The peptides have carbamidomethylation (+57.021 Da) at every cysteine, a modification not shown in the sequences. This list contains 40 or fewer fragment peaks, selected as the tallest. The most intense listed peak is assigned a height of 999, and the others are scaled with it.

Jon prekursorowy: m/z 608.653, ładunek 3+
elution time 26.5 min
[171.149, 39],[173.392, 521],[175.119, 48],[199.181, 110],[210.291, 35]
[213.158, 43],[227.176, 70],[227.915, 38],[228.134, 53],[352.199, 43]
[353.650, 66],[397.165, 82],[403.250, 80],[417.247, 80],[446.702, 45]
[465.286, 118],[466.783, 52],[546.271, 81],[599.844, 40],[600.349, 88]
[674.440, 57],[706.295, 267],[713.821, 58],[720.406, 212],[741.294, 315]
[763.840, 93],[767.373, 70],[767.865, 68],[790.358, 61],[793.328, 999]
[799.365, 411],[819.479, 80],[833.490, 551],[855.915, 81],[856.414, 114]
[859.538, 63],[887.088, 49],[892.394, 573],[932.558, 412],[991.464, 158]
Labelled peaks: 175.12 = y1 | 213.16 = internal IV | 352.20 = b3 | 353.65 = y5 2+ | 397.17 = y6 2+ | 417.25 = b8 2+ | 446.70 = y7 2+ | 465.29 = b4 | 466.78 = b9 2+ | 706.30 = y5 | 720.41 = b7 | 793.33 = y6 | 833.49 = b8 | 892.39 = y7 | 932.56 = b9 | 991.46 = y8
Likeliest peptide: ITHLPTGIVVSCQNER
Conf.: confident
Competing matches: none found
Mods: only the fixed ones
Formula: C77H130N24O25S
Calculated mass: 1822.9360 Da
Matched intensity: 58%
Protein: Peptide chain release factor 2 (prfB, A0A0D8FUY5)
Position in protein: 259-274
Protein's organism: Ferrimicrobium acidiphilum
Precursor neutral mass: 1822.937 Da

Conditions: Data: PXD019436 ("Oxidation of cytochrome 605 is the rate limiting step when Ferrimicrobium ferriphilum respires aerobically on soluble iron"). Biological source: Ferrimicrobium acidiphilum DSM 19497. Sample conditions: run type: fraction series; strain: DSM 19497; material: cells; fraction: basic reverse phase fraction 11. The peptides come from proteins digested with trypsin. The measurements used Orbitrap Fusion as the mass spectrometer and HCD for fragmentation.